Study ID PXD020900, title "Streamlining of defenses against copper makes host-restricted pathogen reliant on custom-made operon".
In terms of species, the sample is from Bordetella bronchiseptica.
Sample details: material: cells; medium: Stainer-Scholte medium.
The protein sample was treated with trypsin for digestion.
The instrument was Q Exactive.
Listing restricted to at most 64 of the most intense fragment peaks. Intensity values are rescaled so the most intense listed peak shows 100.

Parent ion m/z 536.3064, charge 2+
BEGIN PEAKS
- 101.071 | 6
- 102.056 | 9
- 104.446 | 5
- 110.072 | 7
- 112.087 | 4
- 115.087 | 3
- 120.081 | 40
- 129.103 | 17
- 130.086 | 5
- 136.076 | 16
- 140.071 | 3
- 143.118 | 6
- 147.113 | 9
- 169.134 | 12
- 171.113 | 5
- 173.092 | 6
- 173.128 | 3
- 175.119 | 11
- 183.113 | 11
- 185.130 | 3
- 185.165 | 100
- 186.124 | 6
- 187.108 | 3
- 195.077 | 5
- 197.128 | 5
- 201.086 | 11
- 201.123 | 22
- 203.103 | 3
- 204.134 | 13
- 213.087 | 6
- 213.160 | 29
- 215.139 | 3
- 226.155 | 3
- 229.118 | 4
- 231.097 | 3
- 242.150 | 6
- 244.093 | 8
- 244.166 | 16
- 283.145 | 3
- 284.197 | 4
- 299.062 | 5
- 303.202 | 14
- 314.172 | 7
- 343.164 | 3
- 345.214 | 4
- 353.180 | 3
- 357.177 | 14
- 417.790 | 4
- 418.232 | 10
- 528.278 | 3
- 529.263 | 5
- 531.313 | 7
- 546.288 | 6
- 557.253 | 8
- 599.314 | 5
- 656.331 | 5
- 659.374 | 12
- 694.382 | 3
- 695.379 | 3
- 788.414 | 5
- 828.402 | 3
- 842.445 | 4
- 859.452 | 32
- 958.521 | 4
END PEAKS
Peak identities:
101.071  imm(Q)
102.056  imm(E)
129.103  y1-H2O+
130.086  y1-NH3+
143.118  internal-VA-CO
147.113  y1+
171.113  internal-VA
173.092  internal-AE-CO
185.165  a2+
186.124  y2-H2O+
187.108  y2-NH3+
201.086  internal-AE
204.134  y2+
213.160  b2+
242.150  internal-LQ
244.093  internal-QD
284.197  b3+
303.202  y3+
314.172  internal-AEL
343.164  internal-QDV
357.177  internal-LQD
418.232  y4+
528.278  y5-H2O+
529.263  y5-NH3+
546.288  y5+
659.374  y6+
788.414  y7+
859.452  y8+
958.521  y9+
Candidate peptides: {"LVAELQDVGK": "almost certain"}
PTMs: none
Calculated monoisotopic mass: 1070.5972 Da
Precursor mass error: +1.0 ppm
Matched intensity: 59%
Protein match: ATP-binding protein Uup (uup, A0ABR4RAA0)
Location: 285-294
Organism: Bordetella bronchiseptica
Neutral mass: 1070.598 Da